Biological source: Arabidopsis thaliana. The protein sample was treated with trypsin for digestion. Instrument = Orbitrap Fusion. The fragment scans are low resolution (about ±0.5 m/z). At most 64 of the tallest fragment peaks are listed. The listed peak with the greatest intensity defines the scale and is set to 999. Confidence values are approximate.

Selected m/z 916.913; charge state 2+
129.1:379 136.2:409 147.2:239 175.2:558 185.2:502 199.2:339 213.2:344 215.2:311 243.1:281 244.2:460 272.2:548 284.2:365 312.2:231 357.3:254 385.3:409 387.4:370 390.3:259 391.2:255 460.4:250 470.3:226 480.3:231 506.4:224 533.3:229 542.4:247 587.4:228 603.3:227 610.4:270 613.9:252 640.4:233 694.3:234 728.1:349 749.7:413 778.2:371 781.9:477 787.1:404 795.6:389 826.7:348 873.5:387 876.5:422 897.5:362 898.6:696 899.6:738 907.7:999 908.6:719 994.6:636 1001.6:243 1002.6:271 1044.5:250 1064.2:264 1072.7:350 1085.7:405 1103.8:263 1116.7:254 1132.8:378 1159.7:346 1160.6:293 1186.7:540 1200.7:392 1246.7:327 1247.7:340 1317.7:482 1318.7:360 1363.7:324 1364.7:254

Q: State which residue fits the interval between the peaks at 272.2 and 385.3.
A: The residue matching the gap of 113.1 is leucine or isoleucine (L/I), residue mass 113.1.

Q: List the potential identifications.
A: DGVLMASDM(ox)GGSYGSTLR
Match confidence: secure

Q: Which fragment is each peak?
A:
m/z 136.2: imm(Y)
m/z 175.2: y1
m/z 244.2: a3
m/z 272.2: b3
m/z 357.3: a4
m/z 385.3: b4
m/z 533.3: y5
m/z 587.4: b6
m/z 897.5: y9
m/z 907.7: p-H2O++
m/z 1044.5: y10
m/z 1159.7: y11
m/z 1160.6: y11 13C
m/z 1246.7: y12
m/z 1317.7: y13
m/z 1318.7: y13 13C

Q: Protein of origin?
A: Proteasome subunit beta type-4 (PBG1, Q7DLR9), residues 41 to 58.

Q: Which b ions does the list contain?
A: b3, b4 and b6.